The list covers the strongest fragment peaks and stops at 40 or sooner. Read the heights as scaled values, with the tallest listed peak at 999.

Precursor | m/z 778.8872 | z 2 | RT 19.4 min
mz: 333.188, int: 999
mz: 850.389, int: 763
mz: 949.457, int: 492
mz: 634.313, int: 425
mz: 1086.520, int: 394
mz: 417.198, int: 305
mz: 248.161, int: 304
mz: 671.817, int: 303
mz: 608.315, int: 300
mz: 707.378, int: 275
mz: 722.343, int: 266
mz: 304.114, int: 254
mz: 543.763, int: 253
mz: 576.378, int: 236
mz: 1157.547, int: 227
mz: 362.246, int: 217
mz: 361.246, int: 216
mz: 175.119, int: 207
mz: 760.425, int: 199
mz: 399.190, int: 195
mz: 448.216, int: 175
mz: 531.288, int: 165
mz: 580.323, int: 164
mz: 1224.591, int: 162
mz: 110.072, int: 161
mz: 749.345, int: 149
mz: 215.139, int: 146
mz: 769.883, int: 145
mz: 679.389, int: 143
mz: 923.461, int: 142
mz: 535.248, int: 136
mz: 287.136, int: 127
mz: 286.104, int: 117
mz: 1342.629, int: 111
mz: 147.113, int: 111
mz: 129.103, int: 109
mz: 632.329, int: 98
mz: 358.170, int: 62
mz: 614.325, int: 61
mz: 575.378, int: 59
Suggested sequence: LTGGAAHVTDVSN[Deamidated]ASR
Conf.: 99%
PTMs: deamidation on N13
Calculated monoisotopic mass: 1555.7590 Da
Precursor mass error: +0.5 ppm
Matched intensity: 71%
Cleavages seen: 12 of 15
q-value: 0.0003
Protein: Glycerol kinase (glpK, Q1CXI5)
Organism: Myxococcus xanthus
Observed mass: 1555.760 Da
Order not fixed by the main ion series: G3-A5, A14-S15
Assigned peaks: {"y3": 333.188, "y8": 850.389, "y9": 949.457, "y6": 634.313, "y10": 1086.520, "y14^2": 671.817, "b7": 608.315, "b8": 707.378, "y15^2": 722.343, "y10^2": 543.763, "y11": 1157.547, "y1": 175.119, "y4": 448.216, "a7": 580.323, "b13": 1224.591, "imm(H)": 110.072, "y7": 749.345, "b2": 215.139, "parent-H2O^2": 769.883, "a8": 679.389, "b10": 923.461, "y5": 535.248, "int. TGGA": 287.136, "y14": 1342.629}

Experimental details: The analysed material came from Myxococcus xanthus DK 1622. Recorded for this sample: strain: DK1622 derivative. Protein cleavage by trypsin. Acquired on Q Exactive.